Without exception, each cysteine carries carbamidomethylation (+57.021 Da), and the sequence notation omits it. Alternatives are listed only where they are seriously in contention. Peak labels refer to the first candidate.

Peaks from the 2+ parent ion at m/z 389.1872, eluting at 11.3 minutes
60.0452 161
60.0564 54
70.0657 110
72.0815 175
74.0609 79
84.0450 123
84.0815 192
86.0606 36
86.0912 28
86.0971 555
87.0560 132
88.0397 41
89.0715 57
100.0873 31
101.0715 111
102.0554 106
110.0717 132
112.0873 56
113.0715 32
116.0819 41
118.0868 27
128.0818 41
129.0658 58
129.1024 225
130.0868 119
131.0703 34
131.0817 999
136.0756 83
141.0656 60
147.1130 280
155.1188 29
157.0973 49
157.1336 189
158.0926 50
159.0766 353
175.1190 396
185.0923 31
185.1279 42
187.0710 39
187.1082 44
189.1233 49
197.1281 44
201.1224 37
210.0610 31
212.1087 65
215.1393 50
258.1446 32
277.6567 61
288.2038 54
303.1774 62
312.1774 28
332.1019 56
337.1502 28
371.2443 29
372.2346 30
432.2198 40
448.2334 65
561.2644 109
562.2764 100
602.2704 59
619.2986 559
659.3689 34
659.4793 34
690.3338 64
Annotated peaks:
175.1190: y1+ +R
288.2038: y2+ +L
448.2334: y3+ +C
562.2764: y4+ +N
619.2986: y5+ +G
690.3338: y6+ +A
159.0766: b2+ +SA
158.0926: y1-NH3+
602.2704: y5-NH3+
141.0656: b2-H2O+
60.0452: a1+
131.0817: a2+
101.0715: int(AG-CO)
129.0658: int(AG)
332.1019: int(GNC)
86.0971: imm L/I
87.0560: imm N
112.0873: imm R-NH3
Sequence: SAGNCLR
Estimated probability: 0.99
Lower-ranked matches: none
Modifications: only the fixed ones | Precursor error: -0.1 ppm | Intensity explained: 55% | Backbone bonds with an ion: 6 of 6 | Neutral mass: 776.360 Da | Cleavage: one end was not made by the enzyme | Order not fixed by the main ion series: none

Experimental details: The study's record names Caenorhabditis elegans and Homo sapiens. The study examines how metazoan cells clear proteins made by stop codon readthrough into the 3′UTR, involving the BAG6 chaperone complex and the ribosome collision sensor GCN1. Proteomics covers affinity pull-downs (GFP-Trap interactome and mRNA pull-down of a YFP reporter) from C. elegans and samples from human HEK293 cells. Digestion was done with trypsin. Note that the data were acquired on Q Exactive HF with HCD fragmentation.